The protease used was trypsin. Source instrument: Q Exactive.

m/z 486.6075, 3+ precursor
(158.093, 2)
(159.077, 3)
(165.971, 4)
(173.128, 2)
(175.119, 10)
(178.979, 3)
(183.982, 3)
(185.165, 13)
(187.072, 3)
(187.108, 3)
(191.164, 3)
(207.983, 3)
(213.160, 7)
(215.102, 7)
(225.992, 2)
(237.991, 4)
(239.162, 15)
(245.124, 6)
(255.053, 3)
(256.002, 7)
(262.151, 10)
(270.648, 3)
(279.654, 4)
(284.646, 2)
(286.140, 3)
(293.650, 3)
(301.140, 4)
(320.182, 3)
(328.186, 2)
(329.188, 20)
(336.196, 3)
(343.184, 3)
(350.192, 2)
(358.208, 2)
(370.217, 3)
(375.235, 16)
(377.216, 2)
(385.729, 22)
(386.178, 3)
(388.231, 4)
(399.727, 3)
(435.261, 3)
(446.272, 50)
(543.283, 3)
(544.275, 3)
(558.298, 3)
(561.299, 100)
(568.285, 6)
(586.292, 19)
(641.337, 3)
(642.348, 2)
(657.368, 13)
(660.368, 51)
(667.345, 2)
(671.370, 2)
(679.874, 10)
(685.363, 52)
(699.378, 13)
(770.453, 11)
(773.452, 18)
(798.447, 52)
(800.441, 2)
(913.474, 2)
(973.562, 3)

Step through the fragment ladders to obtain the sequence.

Precursor at m/z 486.6075 and 3+, hence neutral mass 1456.801 Da.

y-ion ladder, read starting at the C-terminus, from H2O plus a proton (19.018):
y1 175.119: +156.101 = R
y2 262.151: +87.032 = S
y3 375.235: +113.084 = L/I
y4 446.272: +71.037 = A
y5 561.299: +115.027 = D
y6 660.368: +99.069 = V
y7 773.452: +113.084 = L/I
y9 973.562: +200.110 = maybe L/I + S, or T + V; order not shown
End of the y ladder to MH+: 484.25 = an unread stretch

We read the b series from the N-terminus, starting from a proton (1.007):
b? 370.217: +369.210 = an unread stretch
b? 586.292: +216.075 = maybe D + T, or E + S; order not shown
b? 685.363: +99.071 = V
b? 798.447: +113.084 = L/I

Between the cleavages of b 370.217 and y 973.562, by the precursor mass: 115.04 = maybe D
Between the cleavages of b 586.292 and y 973.562, by the precursor mass: 101.04 = T

Putting the steps together: (369.210 Da)(115.04 Da)TVLVDALSR. This is not a full sequence. Any L could be I.

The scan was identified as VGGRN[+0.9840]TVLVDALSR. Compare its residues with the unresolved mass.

Gap 369.210 -> VGGR (369.212)
Gap 115.04 -> N[+0.9840] (115.027)
Calculated mass 1456.800 Da; observed 1456.801 Da.

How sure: 95%
Annotated peaks:
158.093  y1-NH3
159.077  internal DA-CO
175.119  y1
185.165  internal VL-CO
187.072  internal DA
187.108  internal VD-CO
213.160  internal VL
215.102  internal VD
245.124  y2-NH3
262.151  y2
284.646  b6-H2O++
286.140  internal VDA
293.650  b6++
328.186  internal LVD
343.184  b7++
358.208  y3-NH3
370.217  b4
375.235  y3
386.178  internal GGRN[+0.9840]
399.727  b8++
446.272  y4
543.283  y5-H2O
544.275  y5-NH3
558.298  a6
561.299  y5
568.285  b6-H2O
586.292  b6
642.348  b13++
657.368  a7
660.368  y6
667.345  b7-H2O
679.874  y13++
685.363  b7
770.453  a8
773.452  y7
798.447  b8
973.562  y9